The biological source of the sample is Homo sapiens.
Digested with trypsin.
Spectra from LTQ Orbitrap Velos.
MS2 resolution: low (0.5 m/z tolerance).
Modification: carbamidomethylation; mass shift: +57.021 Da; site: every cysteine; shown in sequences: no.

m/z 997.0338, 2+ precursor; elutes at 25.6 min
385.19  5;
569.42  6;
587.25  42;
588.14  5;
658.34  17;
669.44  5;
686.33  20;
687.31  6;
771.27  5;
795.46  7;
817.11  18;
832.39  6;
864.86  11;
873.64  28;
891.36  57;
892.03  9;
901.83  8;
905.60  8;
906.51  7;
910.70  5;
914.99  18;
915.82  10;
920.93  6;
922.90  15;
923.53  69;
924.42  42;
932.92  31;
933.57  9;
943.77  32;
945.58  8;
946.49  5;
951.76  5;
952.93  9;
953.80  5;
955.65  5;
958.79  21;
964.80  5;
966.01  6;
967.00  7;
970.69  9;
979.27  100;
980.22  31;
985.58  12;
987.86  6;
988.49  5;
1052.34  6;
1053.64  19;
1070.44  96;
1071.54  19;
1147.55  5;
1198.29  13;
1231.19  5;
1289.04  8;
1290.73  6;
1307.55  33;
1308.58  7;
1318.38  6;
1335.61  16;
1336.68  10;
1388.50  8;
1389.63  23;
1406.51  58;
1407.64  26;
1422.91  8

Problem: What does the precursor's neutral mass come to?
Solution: It comes to 1992.053 Da, via (m/z − 1.00728) × 2.

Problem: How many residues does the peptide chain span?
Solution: Its length is 18 residues.

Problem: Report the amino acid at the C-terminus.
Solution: The residue is lysine (K).

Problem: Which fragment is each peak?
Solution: y5 (587.25), y5 isotope (588.14), y6 (658.34), b6 (686.33), b6 isotope (687.31), y7 (795.46), b15++ (817.11), y15++ (832.39), b16++ (873.64), y9 (923.53), y9 isotope (924.42), parent-H2O++ (987.86), b9-H2O (1052.34), b9 (1070.44), b9 isotope (1071.54), b11 (1198.29), y12-NH3 (1290.73), y12 (1307.55), y12 isotope (1308.58), b12 (1335.61), b12 isotope (1336.68), b13-H2O (1388.50), b13-NH3 (1389.63), b13 (1406.51), b13 isotope (1407.64)

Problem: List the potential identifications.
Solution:
1. NSQKIDRLDGAHAPELTK, probability 0.99

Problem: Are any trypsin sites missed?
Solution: 2 in total, after K4 and R7.

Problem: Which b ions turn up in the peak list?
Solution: b6, b9, b11, b12, b13, b15 and b16.

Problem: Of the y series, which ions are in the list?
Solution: y5, y6, y7, y9, y12 and y15.

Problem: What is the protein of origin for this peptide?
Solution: Glutaredoxin-3 (GLRX3, O76003), residues 93 to 110.